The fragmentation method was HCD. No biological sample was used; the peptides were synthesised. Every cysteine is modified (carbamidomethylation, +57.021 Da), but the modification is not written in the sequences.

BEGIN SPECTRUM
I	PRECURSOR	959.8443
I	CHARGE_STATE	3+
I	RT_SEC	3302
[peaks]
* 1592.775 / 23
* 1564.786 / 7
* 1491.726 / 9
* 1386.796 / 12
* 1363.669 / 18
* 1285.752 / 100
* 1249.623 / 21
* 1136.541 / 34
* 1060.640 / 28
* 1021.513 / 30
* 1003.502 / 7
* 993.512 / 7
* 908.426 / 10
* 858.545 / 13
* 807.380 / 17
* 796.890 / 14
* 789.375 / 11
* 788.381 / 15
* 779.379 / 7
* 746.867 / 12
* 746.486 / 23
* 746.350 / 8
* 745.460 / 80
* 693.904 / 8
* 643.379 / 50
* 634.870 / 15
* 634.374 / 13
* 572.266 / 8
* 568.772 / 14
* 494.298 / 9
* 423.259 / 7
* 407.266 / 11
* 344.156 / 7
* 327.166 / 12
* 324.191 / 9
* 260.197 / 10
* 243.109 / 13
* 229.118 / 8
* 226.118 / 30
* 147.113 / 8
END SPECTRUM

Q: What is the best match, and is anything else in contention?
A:
1. ECTRLFTIDLNQTPQTTLPQLFLK (confident)

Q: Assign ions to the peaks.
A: 147.11 (y1); 226.12 (int(PQ)); 229.12 (int(ID)); 243.11 (int(NQ)); 260.20 (y2); 327.17 (int(QTP)); 344.16 (int(NQT)); 407.27 (y3); 568.77 (b9++); 634.37 (y11-H2O++); 634.87 (y11-NH3++); 643.38 (y11++); 693.90 (y12++); 745.46 (y6); 788.38 (b13-NH3++); 789.38 (b6-H2O); 796.89 (b13++); 807.38 (b6); 858.55 (y7); 908.43 (b7); 993.51 (a8); 1003.50 (b8-H2O); 1021.51 (b8); 1060.64 (y9); 1136.54 (b9); 1249.62 (b10); 1285.75 (y11); 1363.67 (b11); 1386.80 (y12); 1491.73 (b12); 1564.79 (a13); 1592.78 (b13)

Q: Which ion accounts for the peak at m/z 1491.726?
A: The signal at m/z 1491.726 corresponds to b12, namely the first 12 residues (ECTRLFTIDLNQ), charge 1+.

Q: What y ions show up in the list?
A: y1, y2, y3, y6, y7, y9, y11 and y12.

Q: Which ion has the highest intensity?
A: At m/z 1285.752 the ion is y11, which denotes the last 11 residues (PQTTLPQLFLK), charge 1+.

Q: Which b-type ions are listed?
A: b6, b7, b8, b9, b10, b11, b12 and b13.